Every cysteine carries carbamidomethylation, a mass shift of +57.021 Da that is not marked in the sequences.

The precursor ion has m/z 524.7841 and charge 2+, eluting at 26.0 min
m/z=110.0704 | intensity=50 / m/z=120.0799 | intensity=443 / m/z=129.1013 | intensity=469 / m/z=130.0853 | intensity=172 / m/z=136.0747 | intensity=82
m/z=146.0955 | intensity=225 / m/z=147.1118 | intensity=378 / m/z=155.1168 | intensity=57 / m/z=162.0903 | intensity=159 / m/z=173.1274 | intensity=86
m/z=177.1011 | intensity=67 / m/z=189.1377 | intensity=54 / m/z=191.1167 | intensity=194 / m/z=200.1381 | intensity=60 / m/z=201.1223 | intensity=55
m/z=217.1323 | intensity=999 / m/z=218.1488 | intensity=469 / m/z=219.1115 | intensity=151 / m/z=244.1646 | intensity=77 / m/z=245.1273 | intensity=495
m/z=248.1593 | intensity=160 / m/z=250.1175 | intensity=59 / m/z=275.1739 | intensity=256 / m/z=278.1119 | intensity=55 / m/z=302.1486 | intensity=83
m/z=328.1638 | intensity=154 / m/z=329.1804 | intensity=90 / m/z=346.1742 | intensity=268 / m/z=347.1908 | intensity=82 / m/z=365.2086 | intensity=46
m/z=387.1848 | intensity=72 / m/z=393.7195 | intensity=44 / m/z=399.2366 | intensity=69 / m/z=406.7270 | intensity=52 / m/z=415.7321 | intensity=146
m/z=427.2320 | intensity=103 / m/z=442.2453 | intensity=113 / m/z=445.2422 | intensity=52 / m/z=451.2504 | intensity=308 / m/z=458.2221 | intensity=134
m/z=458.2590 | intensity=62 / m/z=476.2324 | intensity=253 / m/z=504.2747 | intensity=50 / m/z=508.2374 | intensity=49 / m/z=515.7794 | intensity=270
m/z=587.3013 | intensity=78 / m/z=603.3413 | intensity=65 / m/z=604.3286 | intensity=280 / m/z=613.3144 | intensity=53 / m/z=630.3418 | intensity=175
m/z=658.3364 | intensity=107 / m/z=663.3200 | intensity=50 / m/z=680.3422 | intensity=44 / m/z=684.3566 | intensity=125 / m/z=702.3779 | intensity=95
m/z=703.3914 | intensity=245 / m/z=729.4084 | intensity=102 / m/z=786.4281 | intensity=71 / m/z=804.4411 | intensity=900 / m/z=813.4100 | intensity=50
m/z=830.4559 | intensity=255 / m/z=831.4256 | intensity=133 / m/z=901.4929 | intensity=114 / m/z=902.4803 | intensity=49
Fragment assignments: 147.1118: y1+ | 218.1488: y2+ | 703.3914: y6+ | 804.4411: y7+ | 245.1273: b2+ | 346.1742: b3+ | 831.4256: b7+ | 129.1013: y1-H2O+ | 130.0853: y1-NH3+ | 200.1381: y2-H2O+ | 201.1223: y2-NH3+ | 786.4281: y7-H2O+ | 393.7195: y7-H2O++ | 328.1638: b3-H2O+ | 813.4100: b7-H2O+ | 217.1323: a2+ | 515.7794: parent-H2O++
Candidate: MLTKEDIAK
Assignment confidence: probable, 90%
Mods: none; Theoretical neutral mass: 1047.5634 Da; Precursor error: -9.3 ppm; Explained intensity: 49%; Bond coverage: 4 of 8; From protein: Butyryl-CoA:acetate CoA transferase (Fjoh_0887, A5FLJ6); Position in protein: 1-9; Taxon: Flavobacterium johnsoniae

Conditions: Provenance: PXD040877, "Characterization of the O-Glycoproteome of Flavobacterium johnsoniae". This one is from Flavobacterium johnsoniae UW101. Sample details: strain: UW101; material: soluble fraction; extract: SDS-PAGE gel bands, trypsin digest. Digestion protease: trypsin. The spectra were recorded on Orbitrap Fusion Lumos.